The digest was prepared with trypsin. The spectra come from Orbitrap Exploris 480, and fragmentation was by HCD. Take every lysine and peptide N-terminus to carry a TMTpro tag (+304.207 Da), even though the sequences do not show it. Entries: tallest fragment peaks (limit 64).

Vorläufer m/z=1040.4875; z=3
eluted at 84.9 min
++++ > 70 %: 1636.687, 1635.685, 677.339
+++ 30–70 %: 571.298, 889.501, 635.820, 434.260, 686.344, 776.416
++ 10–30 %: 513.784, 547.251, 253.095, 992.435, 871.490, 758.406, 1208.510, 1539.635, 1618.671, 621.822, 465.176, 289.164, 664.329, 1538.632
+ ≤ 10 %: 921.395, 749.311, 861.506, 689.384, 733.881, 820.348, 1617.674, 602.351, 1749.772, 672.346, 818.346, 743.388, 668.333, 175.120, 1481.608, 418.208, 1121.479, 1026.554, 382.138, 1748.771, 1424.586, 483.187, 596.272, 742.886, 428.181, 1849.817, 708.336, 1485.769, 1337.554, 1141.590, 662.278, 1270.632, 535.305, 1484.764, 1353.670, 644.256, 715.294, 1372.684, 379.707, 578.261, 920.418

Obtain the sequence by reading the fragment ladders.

The precursor at m/z 1040.4875 with charge 3+ has a neutral mass of 3118.441 Da.

y ladder (C-terminus first), start = water + proton (19.018):
y1 175.120: +156.102 = R
y2 289.164: +114.044 = N
y3 418.208: +129.044 = E
y4 547.251: +129.043 = E
y5 662.278: +115.027 = D
y6 749.311: +87.033 = S
y7 820.348: +71.037 = A
y8 921.395: +101.047 = T
y9 992.435: +71.040 = A
y10 1121.479: +129.044 = E
y11 1208.510: +87.031 = S
y12 1337.554: +129.044 = E
y13 1424.586: +87.032 = S
y14 1481.608: +57.022 = G
y15 1538.632: +57.024 = G
y16 1635.685: +97.053 = P
y17 1748.771: +113.086 = L/I
y18 1849.817: +101.046 = T
Taking the last y ion from MH+ leaves 1269.63 = residues not identified by this step

b series | from N-terminus | start H+ (1.007):
b1 434.260: +433.253 = E with the terminal +304.21
b3 602.351: +168.091 = a gap that may be A + P (this step gives no order)
b4 689.384: +87.033 = S
b5 776.416: +87.032 = S
b6 889.501: +113.085 = L/I
b7 1026.554: +137.053 = H
b8 1141.590: +115.036 = D
b9 1270.632: +129.042 = E
b11 1484.764: +214.132 = a gap that may be L/I + T (this step gives no order)

Putting the steps together: E(168.091 Da)SSLHDETLPGGSESEATASDEENR. This is not a full sequence. L = Leu or Ile.

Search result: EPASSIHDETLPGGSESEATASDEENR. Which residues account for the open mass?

PA weighs 168.090, for the gap of 168.091.
The whole peptide comes to 3118.414 Da, against 3118.441 measured.

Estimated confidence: 99%
Ion assignments:
  175.120 y1
  253.095 internal HD
  289.164 y2
  382.138 internal HDE
  418.208 y3
  428.181 internal PGGSE
  434.260 b1
  483.187 internal HDET
  513.784 b7 2+
  547.251 y4
  571.298 b8 2+
  602.351 b3
  635.820 b9 2+
  662.278 y5
  677.339 b10-H2O 2+
  686.344 b10 2+
  689.384 b4
  733.881 b11-H2O 2+
  742.886 b11 2+
  743.388 b11 2+ isotope
  749.311 y6
  758.406 b5-H2O
  776.416 b5
  818.346 y16 2+
  820.348 y7
  861.506 a6
  871.490 b6-H2O
  889.501 b6
  921.395 y8
  992.435 y9
  1026.554 b7
  1121.479 y10
  1141.590 b8
  1208.510 y11
  1270.632 b9
  1337.554 y12
  1353.670 b10-H2O
  1424.586 y13
  1481.608 y14
  1484.764 b11
  1485.769 b11 isotope
  1538.632 y15
  1539.635 y15 isotope
  1617.674 y16-H2O
  1618.671 y16-NH3
  1635.685 y16
  1636.687 y16 isotope
  1748.771 y17
  1749.772 y17 isotope
  1849.817 y18